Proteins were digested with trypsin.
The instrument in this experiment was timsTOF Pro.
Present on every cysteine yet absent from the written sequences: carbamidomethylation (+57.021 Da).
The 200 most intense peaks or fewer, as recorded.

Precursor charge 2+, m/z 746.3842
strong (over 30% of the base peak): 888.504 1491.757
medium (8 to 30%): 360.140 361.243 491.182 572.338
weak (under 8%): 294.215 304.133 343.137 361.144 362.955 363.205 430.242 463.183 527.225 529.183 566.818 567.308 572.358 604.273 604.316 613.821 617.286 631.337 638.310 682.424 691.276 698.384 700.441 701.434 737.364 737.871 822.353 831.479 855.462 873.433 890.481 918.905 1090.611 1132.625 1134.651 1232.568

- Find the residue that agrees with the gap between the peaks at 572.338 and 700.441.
  The match is lysine (K): gap 128.103, residue mass 128.095.

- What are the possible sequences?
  {"TEEMLGMKPNTLK": "near certain, 99%"}

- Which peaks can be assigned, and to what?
  360.14	b3
361.14	b3 13C
361.24	y3
463.18	a4
491.18	b4
566.82	y10 2+
572.34	y5
604.27	b5
631.34	y11 2+
682.42	y6-H2O
700.44	y6
737.87	p-NH3 2+
831.48	y7
888.50	y8
1132.63	y10
1232.57	b11
1491.76	p

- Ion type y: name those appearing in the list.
  y3, y5, y6, y7, y8, y10 and y11.

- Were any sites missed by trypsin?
  No missed sites.

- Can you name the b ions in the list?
  b3, b4, b5 and b11.